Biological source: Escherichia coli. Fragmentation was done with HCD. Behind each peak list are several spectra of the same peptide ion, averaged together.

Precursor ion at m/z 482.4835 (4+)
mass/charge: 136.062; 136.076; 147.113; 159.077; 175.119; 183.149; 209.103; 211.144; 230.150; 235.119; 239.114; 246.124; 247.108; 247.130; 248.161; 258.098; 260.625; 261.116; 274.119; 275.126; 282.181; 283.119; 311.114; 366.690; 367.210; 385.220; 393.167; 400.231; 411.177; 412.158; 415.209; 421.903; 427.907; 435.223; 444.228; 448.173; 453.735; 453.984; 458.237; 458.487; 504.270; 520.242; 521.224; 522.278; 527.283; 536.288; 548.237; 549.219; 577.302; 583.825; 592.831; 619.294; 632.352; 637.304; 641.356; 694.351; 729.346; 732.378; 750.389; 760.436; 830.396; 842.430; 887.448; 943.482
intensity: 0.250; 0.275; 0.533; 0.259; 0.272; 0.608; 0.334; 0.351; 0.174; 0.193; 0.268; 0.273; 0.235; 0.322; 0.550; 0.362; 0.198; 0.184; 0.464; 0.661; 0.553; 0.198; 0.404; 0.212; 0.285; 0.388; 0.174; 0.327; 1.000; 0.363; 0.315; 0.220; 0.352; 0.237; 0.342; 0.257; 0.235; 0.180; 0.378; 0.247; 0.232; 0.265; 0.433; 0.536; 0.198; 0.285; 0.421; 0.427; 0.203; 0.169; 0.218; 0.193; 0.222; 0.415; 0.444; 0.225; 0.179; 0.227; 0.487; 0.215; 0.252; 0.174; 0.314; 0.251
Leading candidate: QY[Phospho]HHPLAIHLDHHTK
Conf.: 0.99
Matched intensity: 38%
Bond coverage: 10 of 14
Order taken from the database: Q1-H4, A7-I8
Fragment ions:
imm. Y	136.076
y1	147.113
y2-H2O	230.150
y2	248.161
int(PLA)	282.181
y6-H2O²⁺	366.690
y3-H2O	367.210
y3	385.220
y11³⁺	427.907
y7-H2O²⁺	435.223
y7²⁺	444.228
y4-H2O	504.270
y4	522.278
y9-H2O²⁺	527.283
y9²⁺	536.288
y10-H2O²⁺	583.825
y10²⁺	592.831
y5-H2O	619.294
y11-H2O²⁺	632.352
y5	637.304
y11²⁺	641.356
y6-H2O	732.378
y6	750.389
y7	887.448